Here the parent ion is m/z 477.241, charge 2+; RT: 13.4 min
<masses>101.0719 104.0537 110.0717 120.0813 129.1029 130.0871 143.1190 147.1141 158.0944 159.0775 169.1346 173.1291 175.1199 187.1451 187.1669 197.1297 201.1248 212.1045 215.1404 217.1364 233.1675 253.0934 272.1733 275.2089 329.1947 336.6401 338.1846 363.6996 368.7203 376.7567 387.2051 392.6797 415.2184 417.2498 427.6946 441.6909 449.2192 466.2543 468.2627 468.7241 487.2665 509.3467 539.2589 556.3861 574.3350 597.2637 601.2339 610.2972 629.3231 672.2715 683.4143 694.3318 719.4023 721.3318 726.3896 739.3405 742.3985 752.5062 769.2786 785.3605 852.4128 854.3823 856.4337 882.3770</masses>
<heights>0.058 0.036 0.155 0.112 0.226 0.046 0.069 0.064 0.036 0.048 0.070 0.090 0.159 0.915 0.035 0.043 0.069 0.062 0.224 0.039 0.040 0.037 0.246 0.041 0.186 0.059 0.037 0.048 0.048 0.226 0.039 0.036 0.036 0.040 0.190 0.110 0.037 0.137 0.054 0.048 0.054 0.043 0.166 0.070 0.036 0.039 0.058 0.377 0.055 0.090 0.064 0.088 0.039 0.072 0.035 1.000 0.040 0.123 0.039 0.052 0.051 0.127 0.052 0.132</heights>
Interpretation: TLEASNYR (very strong, 99%)
Modified residues: none
Formula: C40H64N12O15
Bond coverage: 5 of 7
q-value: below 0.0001
Observed mass: 952.467 Da
Peak identities:
y6: 739.3405
a2: 187.1451
y5: 610.2972
b2: 215.1404
y4: 539.2589
y1: 175.1199
y6-18: 721.3318
AS internal: 159.0775
precursor-17(2+): 468.7241
b2-18: 197.1297
y2: 338.1846
y1-17: 158.0944
b4: 415.2184

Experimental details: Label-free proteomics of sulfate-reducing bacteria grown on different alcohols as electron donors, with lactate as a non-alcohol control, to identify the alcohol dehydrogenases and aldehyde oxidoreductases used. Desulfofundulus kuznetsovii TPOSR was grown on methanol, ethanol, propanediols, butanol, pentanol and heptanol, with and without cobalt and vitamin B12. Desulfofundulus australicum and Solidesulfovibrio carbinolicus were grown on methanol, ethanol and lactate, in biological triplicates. The sample: material: cells; genotype: wild type; treatment: electron donor: methanol; dose: 20 mM; medium: sulfate basal medium with cobalt and vitamin B12; time: mid-exponential phase. The digest was prepared with trypsin. MS2 spectra: HCD, acquired on Orbitrap Exploris 480.